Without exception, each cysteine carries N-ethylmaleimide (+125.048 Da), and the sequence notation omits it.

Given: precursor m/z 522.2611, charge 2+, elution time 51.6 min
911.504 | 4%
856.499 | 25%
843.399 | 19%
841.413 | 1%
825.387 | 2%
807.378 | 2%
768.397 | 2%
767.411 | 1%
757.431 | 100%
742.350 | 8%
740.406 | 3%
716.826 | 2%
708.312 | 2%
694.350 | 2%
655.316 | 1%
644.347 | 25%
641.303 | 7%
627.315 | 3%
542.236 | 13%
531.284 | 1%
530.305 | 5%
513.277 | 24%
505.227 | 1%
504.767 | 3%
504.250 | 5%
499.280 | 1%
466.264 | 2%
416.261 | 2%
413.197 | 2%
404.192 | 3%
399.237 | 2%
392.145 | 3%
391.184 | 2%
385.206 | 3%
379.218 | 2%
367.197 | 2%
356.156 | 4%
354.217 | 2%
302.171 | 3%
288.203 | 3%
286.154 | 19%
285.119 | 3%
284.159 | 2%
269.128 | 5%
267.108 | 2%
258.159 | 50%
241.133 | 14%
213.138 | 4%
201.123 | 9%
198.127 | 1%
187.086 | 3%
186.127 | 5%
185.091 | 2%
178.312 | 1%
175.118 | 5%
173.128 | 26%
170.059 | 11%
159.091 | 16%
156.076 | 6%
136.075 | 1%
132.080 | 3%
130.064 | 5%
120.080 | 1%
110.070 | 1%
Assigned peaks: 110.070 [immonium H], 156.076 [y1], 159.091 [immonium W], 173.128 [a2], 201.123 [b2], 267.108 [y2-H2O], 284.159 [b3-H2O], 285.119 [y2], 302.171 [b3], 356.156 [y3], 385.206 [b4-H2O], 413.197 [y7-H2O(2+)], 542.236 [y4], 641.303 [y5], 742.350 [y6], 825.387 [y7-H2O], 843.399 [y7]
Possible identities:
* SLTTVWAEH | 0.99
Modified residues: none
Chemical formula: C47H70N12O15
Theoretical neutral mass: 1042.5084 Da
Precursor error: -0.7 ppm
Explained intensity: 25%
Bond coverage: 7 of 8
Measured neutral mass: 1042.508 Da
Termini: one end was not made by the enzyme

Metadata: Species listed for the study: Yarrowia lipolytica and Rhodotorula toruloides. Conditions of this sample: strain: IFO0880; material: cells; method: label-free data-dependent acquisition, Orbitrap Fusion Lumos. Cleavage enzyme: trypsin. MS2 fragmentation method: HCD.